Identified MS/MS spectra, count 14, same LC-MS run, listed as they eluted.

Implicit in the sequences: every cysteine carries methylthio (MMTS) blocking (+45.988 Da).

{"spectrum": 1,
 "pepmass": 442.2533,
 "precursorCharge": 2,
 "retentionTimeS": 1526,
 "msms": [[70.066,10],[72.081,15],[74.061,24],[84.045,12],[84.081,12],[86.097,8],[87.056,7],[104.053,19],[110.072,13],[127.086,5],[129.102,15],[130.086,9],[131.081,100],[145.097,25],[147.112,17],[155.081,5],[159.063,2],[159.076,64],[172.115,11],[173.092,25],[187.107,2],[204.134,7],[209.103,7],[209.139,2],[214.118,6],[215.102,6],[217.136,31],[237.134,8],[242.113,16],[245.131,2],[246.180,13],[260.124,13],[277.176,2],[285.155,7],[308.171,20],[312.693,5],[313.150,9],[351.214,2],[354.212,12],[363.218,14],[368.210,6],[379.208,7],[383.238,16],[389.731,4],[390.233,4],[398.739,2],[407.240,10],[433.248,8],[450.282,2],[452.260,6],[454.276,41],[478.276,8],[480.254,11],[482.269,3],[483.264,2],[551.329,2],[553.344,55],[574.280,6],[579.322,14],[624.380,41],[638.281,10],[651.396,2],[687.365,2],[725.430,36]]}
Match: SATAVAHVK
Confidence in the match: firm, 99%
Elemental formula: C38H66N12O12 | Cleavages seen: 8 of 8 | Species: Saccharomyces cerevisiae | Order taken from the database: none
Interpreted peaks: a2 at 131.081, b2 at 159.076, y5 at 553.344, y4 at 454.276, y6 at 624.380, y7 at 725.430, internal AT-CO at 145.097, internal AT at 173.092, T immonium at 74.061, internal VAH at 308.171, y1 at 147.112, y3 at 383.238, b3-H2O at 242.113, V immonium at 72.081, y1-H2O at 129.102, y7++ at 363.218, b3 at 260.124, H immonium at 110.072, y2 at 246.180, y7-H2O++ at 354.212, K-NH3 immonium at 84.081, internal VAHV at 407.240, y1-NH3 at 130.086, b4-H2O at 313.150, internal HV at 237.134, precursor-H2O++ at 433.248, internal AH at 209.103, internal AVAH at 379.208, internal AT-H2O at 155.081, y6++ at 312.693, y8-H2O++ at 389.731, y5++ at 277.176, internal HV-CO at 209.139, y8++ at 398.739

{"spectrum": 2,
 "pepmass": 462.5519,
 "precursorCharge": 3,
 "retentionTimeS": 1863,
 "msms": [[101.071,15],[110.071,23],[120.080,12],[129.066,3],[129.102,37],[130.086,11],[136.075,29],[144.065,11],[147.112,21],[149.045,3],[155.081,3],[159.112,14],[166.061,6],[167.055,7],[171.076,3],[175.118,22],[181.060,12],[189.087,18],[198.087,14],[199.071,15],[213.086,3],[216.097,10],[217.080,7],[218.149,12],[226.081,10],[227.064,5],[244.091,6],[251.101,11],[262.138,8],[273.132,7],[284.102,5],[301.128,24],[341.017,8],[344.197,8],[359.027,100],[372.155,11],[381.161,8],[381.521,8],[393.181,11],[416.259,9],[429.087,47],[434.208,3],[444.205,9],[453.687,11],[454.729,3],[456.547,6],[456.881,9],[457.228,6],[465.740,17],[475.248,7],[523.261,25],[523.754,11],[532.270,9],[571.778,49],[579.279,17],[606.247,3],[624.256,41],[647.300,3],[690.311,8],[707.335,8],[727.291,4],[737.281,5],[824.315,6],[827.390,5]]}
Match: QDPDQDRDLQR
Confidence in the match: firm, 99%
Elemental formula: C54H88N20O23 | Cleavages seen: 5 of 10 | Species: Saccharomyces cerevisiae | Order taken from the database: Q1-D2, P3-D4, Q5-D6, R7-D8, L9-Q10
Interpreted peaks: y9++ at 571.778, y1 at 175.118, y7++ at 465.740, a1 at 101.071, a2 at 216.097, b2-H2O at 226.081, precursor-NH3+++ at 456.881, y3 at 416.259, y5++ at 344.197, y9+++ at 381.521, precursor-H2O+++ at 456.547, y7-NH3++ at 457.228, b2 at 244.091, b2-NH3 at 227.064

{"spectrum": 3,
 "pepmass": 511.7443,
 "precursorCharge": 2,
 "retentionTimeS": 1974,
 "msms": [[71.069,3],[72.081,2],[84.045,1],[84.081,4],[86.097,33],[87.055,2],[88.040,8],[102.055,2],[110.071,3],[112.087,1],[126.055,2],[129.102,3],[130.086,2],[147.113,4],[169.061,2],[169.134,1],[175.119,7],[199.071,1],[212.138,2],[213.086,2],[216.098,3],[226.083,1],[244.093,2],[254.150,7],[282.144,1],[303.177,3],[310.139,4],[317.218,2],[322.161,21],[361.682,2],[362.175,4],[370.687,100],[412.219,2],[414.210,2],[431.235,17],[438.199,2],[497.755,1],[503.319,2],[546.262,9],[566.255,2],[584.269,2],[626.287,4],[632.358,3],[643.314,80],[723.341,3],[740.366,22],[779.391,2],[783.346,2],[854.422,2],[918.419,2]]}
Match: NEM[Oxidation]ESVAVK
Confidence in the match: good, 90%
Elemental formula: C41H71N11O17S | Cleavages seen: 5 of 8 | Species: Saccharomyces cerevisiae | Order taken from the database: N1-E2, S5-V6, A7-V8
Interpreted peaks: y1 at 147.113, K-NH3 immonium at 84.081, y1-H2O at 129.102, y6 at 632.358, a2 at 216.098, y5 at 503.319, y1-NH3 at 130.086, E immonium at 102.055, y3 at 317.218, a1 at 87.055, y7 at 779.391, V immonium at 72.081, b2 at 244.093, E-H2O immonium at 84.045, b2-H2O at 226.083

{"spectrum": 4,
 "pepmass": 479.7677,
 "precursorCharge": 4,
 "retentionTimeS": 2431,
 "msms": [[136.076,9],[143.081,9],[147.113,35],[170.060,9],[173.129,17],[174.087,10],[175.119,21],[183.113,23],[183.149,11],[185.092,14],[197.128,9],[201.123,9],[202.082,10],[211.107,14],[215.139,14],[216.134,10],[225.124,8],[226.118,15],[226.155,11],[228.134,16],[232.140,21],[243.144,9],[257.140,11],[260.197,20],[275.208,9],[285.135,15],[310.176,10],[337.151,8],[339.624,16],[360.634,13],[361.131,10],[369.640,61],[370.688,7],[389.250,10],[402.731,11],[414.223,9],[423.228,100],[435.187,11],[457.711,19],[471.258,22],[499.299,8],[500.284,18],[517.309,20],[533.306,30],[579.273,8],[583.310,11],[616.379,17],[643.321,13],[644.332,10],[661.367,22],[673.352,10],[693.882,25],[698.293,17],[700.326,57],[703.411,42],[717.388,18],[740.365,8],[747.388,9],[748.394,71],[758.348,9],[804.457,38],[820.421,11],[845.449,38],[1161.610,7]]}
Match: LNSSKPKDELTSVQNKK
Confidence in the match: firm, 99%
Elemental formula: C81H142N24O29 | Cleavages seen: 10 of 16 | Species: Saccharomyces cerevisiae | Order taken from the database: L1-N2, S3-K5, P6-K7, D8-L10
Interpreted peaks: y6 at 703.411, y7 at 804.457, y1 at 147.113, y12++ at 693.882, y4 at 517.309, y4-NH3 at 500.284, y5 at 616.379, b2 at 228.134, b2-NH3 at 211.107, internal PKDEL at 583.310, y7++ at 402.731, b5-NH3++ at 257.140, y3 at 389.250, y2 at 275.208, y4-H2O at 499.299, y10 at 1161.610

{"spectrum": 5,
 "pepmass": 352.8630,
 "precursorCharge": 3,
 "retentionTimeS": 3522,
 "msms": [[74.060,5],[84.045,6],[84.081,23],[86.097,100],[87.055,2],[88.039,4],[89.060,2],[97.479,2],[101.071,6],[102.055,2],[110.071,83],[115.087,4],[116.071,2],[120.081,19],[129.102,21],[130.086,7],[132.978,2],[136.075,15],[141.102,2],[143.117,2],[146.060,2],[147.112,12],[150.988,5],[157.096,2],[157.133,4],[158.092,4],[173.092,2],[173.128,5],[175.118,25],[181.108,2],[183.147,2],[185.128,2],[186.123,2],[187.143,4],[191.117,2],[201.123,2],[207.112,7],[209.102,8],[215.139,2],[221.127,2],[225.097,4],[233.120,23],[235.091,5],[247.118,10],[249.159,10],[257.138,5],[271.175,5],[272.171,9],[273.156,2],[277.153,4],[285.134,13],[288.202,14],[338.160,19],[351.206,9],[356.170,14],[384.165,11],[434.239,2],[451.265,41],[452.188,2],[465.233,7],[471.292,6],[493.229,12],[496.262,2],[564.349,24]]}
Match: HFAHLYIR
Confidence in the match: firm, 99%
Elemental formula: C51H73N15O10 | Cleavages seen: 6 of 7 | Species: Saccharomyces cerevisiae | Order taken from the database: H1-F2
Interpreted peaks: L/I immonium at 86.097, H immonium at 110.071, y3 at 451.265, y1 at 175.118, y4 at 564.349, b3-H2O at 338.160, F immonium at 120.081, Y immonium at 136.075, b3 at 356.170, y2 at 288.202, b2 at 285.134, b4 at 493.229, b4++ at 247.118, internal LY-CO at 249.159, y5++ at 351.206, internal AH at 209.102, a4 at 465.233, y2-NH3 at 271.175, a2 at 257.138, y1-NH3 at 158.092, internal LY at 277.153, internal AH-CO at 181.108, y3-NH3 at 434.239

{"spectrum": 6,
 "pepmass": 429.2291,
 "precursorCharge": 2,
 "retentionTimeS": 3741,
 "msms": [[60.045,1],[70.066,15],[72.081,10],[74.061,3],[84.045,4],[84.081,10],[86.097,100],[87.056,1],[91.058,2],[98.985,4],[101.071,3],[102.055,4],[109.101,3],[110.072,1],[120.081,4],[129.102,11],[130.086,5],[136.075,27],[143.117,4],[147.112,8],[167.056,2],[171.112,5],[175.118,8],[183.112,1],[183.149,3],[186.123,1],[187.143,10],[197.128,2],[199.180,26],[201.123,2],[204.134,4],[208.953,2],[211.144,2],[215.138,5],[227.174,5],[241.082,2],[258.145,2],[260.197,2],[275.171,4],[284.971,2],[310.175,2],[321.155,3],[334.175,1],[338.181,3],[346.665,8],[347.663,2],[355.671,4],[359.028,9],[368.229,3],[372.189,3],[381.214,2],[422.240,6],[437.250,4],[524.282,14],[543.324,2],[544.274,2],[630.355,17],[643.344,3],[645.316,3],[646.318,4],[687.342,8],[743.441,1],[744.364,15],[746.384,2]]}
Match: LGYSVYR
Confidence in the match: firm, 99%
Elemental formula: C40H60N10O11 | Cleavages seen: 6 of 6 | Species: Saccharomyces cerevisiae | Order taken from the database: none
Interpreted peaks: L/I immonium at 86.097, Y immonium at 136.075, y6 at 744.364, y4 at 524.282, V immonium at 72.081, y1 at 175.118, y5 at 687.342, b2 at 171.112, y3 at 437.250, a2 at 143.117, y2-NH3 at 321.155, y2 at 338.181, b3 at 334.175, S immonium at 60.045

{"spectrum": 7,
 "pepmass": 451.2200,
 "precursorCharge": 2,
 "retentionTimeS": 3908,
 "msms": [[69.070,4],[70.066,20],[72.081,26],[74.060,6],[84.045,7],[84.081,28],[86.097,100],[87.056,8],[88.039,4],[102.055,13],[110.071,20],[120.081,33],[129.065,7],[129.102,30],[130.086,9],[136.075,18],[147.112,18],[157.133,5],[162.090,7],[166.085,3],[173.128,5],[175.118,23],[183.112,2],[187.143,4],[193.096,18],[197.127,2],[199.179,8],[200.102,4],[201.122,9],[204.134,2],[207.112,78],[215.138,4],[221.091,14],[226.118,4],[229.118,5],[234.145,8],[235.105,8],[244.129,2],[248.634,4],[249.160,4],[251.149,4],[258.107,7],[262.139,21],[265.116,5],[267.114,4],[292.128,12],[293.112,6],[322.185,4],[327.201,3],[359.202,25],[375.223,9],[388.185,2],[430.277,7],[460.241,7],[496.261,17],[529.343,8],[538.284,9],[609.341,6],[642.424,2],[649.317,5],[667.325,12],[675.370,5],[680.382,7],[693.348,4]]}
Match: SFEYIDK
Confidence in the match: firm, 99%
Elemental formula: C42H60N8O14 | Cleavages seen: 5 of 6 | Species: Saccharomyces cerevisiae | Order taken from the database: S1-F2
Interpreted peaks: L/I immonium at 86.097, a2 at 207.112, F immonium at 120.081, y1-H2O at 129.102, K-NH3 immonium at 84.081, y2 at 262.139, y1 at 147.112, Y immonium at 136.075, E immonium at 102.055, y5 at 667.325, y1-NH3 at 130.086, internal ID-CO at 201.122, y3 at 375.223, y4 at 538.284, b2 at 235.105, E-H2O immonium at 84.045, internal EY at 293.112, internal EY-CO at 265.116, y5-H2O at 649.317, internal ID at 229.118, D immonium at 88.039, y2-H2O at 244.129

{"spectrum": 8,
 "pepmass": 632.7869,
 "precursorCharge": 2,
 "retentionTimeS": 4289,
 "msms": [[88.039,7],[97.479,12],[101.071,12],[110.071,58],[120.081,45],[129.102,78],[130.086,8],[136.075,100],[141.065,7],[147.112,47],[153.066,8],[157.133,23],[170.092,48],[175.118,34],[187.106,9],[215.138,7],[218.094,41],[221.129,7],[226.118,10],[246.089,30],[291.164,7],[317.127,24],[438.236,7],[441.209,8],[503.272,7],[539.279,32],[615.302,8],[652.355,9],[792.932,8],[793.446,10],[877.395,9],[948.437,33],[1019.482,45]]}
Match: NMAADQMGDLAK
Confidence in the match: good, 90%
Elemental formula: C50H85N15O19S2 | Cleavages seen: 5 of 11 | Species: Saccharomyces cerevisiae | Order taken from the database: N1-M2, D5-M7, G8-A11
Interpreted peaks: y1-H2O at 129.102, y1 at 147.112, y10 at 1019.482, a2 at 218.094, y9 at 948.437, b2 at 246.089, b3 at 317.127, Q immonium at 101.071, y8 at 877.395, y1-NH3 at 130.086, D immonium at 88.039, y5 at 503.272

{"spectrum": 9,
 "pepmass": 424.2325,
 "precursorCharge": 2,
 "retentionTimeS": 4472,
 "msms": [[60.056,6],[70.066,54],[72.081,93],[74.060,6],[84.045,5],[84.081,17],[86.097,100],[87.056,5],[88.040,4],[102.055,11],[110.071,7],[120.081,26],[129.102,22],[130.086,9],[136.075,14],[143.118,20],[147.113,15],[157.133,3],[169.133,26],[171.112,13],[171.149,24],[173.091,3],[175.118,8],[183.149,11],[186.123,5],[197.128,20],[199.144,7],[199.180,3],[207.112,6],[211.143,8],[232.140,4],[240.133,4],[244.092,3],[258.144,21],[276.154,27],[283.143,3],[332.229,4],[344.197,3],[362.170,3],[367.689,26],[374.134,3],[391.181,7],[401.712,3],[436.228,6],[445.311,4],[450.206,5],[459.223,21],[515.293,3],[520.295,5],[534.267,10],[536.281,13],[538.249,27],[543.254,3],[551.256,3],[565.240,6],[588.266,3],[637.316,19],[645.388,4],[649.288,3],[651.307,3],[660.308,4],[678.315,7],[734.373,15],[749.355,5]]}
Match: LPVFDEK
Confidence in the match: firm, 99%
Elemental formula: C40H62N8O12 | Cleavages seen: 6 of 6 | Species: Saccharomyces cerevisiae | Order taken from the database: none
Interpreted peaks: L/I immonium at 86.097, V immonium at 72.081, P immonium at 70.066, y2 at 276.154, y4 at 538.249, F immonium at 120.081, internal PV-CO at 169.133, y6++ at 367.689, y1-H2O at 129.102, internal PVFD at 459.223, y2-H2O at 258.144, internal PV at 197.128, y5 at 637.316, K-NH3 immonium at 84.081, y1 at 147.113, y6 at 734.373, a2 at 183.149, E immonium at 102.055, y1-NH3 at 130.086, b2 at 211.143, y3 at 391.181, E-H2O immonium at 84.045, D immonium at 88.040, internal VFD at 362.170, internal PVFDE at 588.266, internal PVF at 344.197

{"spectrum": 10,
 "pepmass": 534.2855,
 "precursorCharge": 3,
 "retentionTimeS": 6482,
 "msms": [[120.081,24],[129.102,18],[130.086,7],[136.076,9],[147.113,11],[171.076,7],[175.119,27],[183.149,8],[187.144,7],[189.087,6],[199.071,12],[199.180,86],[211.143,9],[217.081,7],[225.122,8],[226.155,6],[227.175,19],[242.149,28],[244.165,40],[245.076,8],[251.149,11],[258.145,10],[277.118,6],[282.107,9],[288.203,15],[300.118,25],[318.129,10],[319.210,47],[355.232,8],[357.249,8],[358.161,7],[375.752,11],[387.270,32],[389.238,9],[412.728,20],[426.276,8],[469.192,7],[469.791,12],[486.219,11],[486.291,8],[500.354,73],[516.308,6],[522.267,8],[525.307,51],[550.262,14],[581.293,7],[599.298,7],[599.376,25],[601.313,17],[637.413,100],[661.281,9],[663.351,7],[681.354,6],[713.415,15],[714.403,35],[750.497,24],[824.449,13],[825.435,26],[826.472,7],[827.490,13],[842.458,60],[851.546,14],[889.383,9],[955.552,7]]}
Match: DKSGEGSIDLPIIEK
Confidence in the match: good, 90%
Elemental formula: C69H117N17O26 | Cleavages seen: 8 of 14 | Species: Saccharomyces cerevisiae | Order taken from the database: D1-S7
Interpreted peaks: y5 at 599.376, y1-H2O at 129.102, b11++ at 550.262, y7 at 827.490, y1 at 147.113, y2-H2O at 258.145, y3 at 389.238, b7 at 661.281, b9 at 889.383, y1-NH3 at 130.086, b13++ at 663.351

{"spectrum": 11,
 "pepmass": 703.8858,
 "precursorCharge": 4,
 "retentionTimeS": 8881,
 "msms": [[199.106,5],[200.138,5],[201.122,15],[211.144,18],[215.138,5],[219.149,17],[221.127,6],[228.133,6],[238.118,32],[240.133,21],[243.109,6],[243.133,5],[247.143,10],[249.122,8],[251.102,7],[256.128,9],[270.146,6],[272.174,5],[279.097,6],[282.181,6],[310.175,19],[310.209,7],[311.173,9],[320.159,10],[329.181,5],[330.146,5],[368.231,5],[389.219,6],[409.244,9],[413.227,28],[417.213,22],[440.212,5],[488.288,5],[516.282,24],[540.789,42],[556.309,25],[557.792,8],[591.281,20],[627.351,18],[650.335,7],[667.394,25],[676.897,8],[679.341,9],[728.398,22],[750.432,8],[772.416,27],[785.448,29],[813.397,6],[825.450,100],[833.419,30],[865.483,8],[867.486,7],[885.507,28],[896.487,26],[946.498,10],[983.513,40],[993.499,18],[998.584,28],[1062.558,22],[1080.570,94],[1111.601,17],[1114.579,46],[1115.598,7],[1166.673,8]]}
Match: EKKPIVSIQNLTFAYPSAPTAFVYK
Confidence in the match: good, 90%
Elemental formula: C134H206N30O36 | Cleavages seen: 10 of 24 | Species: Saccharomyces cerevisiae | Order taken from the database: E1-A14, Y24-K25
Interpreted peaks: y7 at 825.450, y10 at 1080.570, y10++ at 540.789, y9 at 983.513, internal PSA-H2O at 238.118, b14++ at 785.448, y7++ at 413.227, y8 at 896.487, y4 at 556.309, b12-H2O++ at 667.394, internal PTAFV at 516.282, y6 at 728.398, internal PTAF at 417.213, y10-H2O at 1062.558, b2-H2O at 240.133, y2 at 310.175, y5 at 627.351, internal PI at 211.144, internal FV-CO at 219.149, internal SI at 201.122, internal FV at 247.143, internal TFA at 320.159, internal PSA at 256.128, internal SIQ-H2O at 311.173, y3 at 409.244, internal PTAFVY at 679.341, internal TF at 249.122, internal QN at 243.109, internal NL at 228.133, internal TF-CO at 221.127, y4-NH3++ at 270.146, b3-H2O at 368.231, internal NL-CO at 200.138, internal LT at 215.138, internal SIQ at 329.181, internal PT at 199.106

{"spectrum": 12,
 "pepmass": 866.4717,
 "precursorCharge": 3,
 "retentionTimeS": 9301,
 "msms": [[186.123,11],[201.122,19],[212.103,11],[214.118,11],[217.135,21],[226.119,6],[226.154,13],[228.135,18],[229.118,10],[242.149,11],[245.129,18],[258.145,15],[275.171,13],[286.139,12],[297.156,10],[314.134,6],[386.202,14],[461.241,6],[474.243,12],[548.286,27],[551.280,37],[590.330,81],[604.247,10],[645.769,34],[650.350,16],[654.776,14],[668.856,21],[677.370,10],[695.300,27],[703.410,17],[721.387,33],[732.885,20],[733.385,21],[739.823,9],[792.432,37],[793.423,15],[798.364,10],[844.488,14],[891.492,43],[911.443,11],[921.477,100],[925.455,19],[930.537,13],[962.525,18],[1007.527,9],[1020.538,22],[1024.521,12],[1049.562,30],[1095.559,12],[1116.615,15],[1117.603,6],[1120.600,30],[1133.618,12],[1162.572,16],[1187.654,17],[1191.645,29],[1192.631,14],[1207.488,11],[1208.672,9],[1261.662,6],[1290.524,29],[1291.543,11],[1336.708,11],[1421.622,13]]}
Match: [Gln->pyro-Glu]-QNQLHGHLLALQQLVPQYLSGTR
Confidence in the match: good, 90%
Elemental formula: C116H185N35O33 | Cleavages seen: 8 of 22 | Species: Saccharomyces cerevisiae | Order taken from the database: Q1-H7, L11-Q12, P16-R23
Interpreted peaks: y8 at 921.477, b10++ at 548.286, y9 at 1020.538, b13++ 13C at 733.385, b12++ at 668.856, b13++ at 732.885, y5-H2O++ at 258.145, y10-NH3 at 1116.615, b10 at 1095.559, y10 at 1133.618, b9 at 1024.521, b12 at 1336.708, b8 at 911.443, b7 at 798.364, y11 at 1261.662, y8++ at 461.241

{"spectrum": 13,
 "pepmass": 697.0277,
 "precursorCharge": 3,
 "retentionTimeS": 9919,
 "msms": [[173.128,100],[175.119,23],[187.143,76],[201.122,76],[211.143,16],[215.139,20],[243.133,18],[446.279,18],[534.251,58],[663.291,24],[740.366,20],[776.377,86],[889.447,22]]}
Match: TVSLDEISLNQLLECPIR
Confidence in the match: good, 90%
Elemental formula: C89H153N23O30S2 | Cleavages seen: 5 of 17 | Species: Saccharomyces cerevisiae | Order taken from the database: T1-V2, S3-L12, C15-I17
Interpreted peaks: a2 at 173.128, y6 at 776.377, b2 at 201.122, y4 at 534.251, y5 at 663.291, y1 at 175.119, internal EI-CO at 215.139, internal EI at 243.133, internal PI at 211.143

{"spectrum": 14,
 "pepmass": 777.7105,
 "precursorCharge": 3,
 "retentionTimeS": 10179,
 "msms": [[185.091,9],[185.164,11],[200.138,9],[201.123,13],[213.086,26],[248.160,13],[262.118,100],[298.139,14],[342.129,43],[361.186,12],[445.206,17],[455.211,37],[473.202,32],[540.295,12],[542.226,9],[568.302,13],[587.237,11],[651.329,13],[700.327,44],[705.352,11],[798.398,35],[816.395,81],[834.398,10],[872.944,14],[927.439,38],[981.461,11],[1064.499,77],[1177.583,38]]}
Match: [Gln->pyro-Glu]-QDVFNIPDEILHEFSTSQTK
Confidence in the match: good, 90%
Elemental formula: C104H155N25O36 | Cleavages seen: 9 of 19 | Species: Saccharomyces cerevisiae | Order taken from the database: Q1-F4, P7-I10, S15-Q18, T19-K20
Interpreted peaks: internal FN at 262.118, y14++ at 816.395, y9 at 1064.499, b6 at 700.327, internal PDE at 342.129, y8 at 927.439, y10 at 1177.583, internal IPDE at 455.211, y7 at 798.398, b4 at 473.202, internal PD at 213.086, a4 at 445.206, y15++ at 872.944, a3 at 298.139, y2 at 248.160, y6 at 651.329, internal VFN at 361.186, internal PDEILH at 705.352, internal PD-CO at 185.091

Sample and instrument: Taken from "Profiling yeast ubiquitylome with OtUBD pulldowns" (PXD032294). Species: Saccharomyces cerevisiae. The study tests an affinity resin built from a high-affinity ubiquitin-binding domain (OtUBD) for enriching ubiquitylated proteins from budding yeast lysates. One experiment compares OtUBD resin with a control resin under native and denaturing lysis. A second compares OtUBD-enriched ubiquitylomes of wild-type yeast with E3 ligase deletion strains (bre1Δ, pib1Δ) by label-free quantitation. Conditions of this sample: material: whole cell lysate, affinity pulldown eluate; medium: YPD; time: mid-exponential phase. Proteins were subjected to digestion with trypsin. Mass spectrometer: Q Exactive.